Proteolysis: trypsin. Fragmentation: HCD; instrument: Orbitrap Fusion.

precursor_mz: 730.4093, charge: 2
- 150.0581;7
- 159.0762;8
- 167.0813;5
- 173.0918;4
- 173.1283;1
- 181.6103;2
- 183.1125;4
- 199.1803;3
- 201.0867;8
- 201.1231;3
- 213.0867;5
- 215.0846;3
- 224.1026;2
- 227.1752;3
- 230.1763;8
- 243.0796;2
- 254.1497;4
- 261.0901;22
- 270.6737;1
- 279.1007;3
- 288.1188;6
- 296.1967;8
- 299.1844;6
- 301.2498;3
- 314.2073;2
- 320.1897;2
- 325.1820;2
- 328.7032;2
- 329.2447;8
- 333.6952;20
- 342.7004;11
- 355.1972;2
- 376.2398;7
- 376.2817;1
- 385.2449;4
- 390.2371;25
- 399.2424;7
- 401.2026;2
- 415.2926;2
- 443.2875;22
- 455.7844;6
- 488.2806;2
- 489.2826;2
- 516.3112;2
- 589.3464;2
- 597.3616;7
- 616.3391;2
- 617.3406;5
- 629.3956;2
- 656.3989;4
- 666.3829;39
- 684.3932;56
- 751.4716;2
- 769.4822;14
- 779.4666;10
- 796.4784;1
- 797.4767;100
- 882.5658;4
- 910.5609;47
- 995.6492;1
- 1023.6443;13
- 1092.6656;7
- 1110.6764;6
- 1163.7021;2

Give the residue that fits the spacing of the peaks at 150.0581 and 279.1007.
Observed 129.0426, residue mass 129.0426, matched to glutamate (E).

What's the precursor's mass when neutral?
It comes to 1458.804 Da, via (m/z − 1.00728) × 2.

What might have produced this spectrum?
(+229.16)-VNPGSIILSAEM [very strong]

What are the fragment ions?
m/z 150.0581: y1
m/z 159.0762: int. SA
m/z 173.0918: int. AE-CO
m/z 173.1283: int. SI-CO
m/z 183.1125: int. SI-H2O
m/z 199.1803: int. II-CO
m/z 201.0867: int. AE
m/z 201.1231: int. SI
m/z 227.1752: int. II
m/z 261.0901: y2-H2O
m/z 279.1007: y2
m/z 288.1188: int. SAE
m/z 296.1967: int. SII-H2O
m/z 301.2498: a1
m/z 314.2073: int. SII
m/z 329.2447: b1
m/z 355.1972: int. PGSI
m/z 385.2449: int. ILSA
m/z 401.2026: int. LSAE
m/z 415.2926: a2
m/z 443.2875: b2
m/z 597.3616: b4
m/z 656.3989: a5
m/z 666.3829: b5-H2O
m/z 684.3932: b5
m/z 769.4822: a6
m/z 779.4666: b6-H2O
m/z 797.4767: b6
m/z 882.5658: a7
m/z 910.5609: b7
m/z 995.6492: a8
m/z 1023.6443: b8
m/z 1092.6656: b9-H2O
m/z 1110.6764: b9
m/z 1163.7021: b10-H2O

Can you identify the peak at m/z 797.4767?
m/z 797.4767 is due to b6, that is, the first 6 residues (VNPGSI), charge 1+.

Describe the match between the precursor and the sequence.
The mass error is +5.8 ppm, as the calculated m/z is 730.4050.